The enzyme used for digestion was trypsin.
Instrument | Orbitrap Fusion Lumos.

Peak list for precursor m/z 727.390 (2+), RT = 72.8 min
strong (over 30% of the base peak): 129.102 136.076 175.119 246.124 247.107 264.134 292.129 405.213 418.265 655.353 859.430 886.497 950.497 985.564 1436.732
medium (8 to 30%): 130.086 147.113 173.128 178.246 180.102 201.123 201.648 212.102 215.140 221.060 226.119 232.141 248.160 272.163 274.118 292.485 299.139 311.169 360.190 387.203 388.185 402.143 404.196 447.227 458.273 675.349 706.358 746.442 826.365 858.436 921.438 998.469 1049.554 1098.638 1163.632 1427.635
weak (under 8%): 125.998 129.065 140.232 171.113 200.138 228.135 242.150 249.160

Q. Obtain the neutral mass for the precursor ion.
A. First m/z − 1.00728, then × 2: 1452.765 Da.

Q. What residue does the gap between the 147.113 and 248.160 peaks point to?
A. A gap of 101.047 fits threonine (T), residue mass 101.048.

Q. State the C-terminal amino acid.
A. That is lysine (K).

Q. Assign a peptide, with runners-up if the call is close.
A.
#1 QYLVGM(+15.99)NTLGLTK 99%

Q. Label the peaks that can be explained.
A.
886.497,y9-CH4SO+
264.134,a2+
136.076,imm(Y)
985.564,y10-CH4SO+
405.213,b3+
950.497,y9+
292.129,b2+
418.265,y4+
859.430,b8-CH4SO+
129.102,y1-H2O+
274.118,b2-H2O+
248.160,y2+
147.113,y1+
746.442,y7+
387.203,b3-H2O+
388.185,b3-NH3+
130.086,y1-NH3+
272.163,internal TLG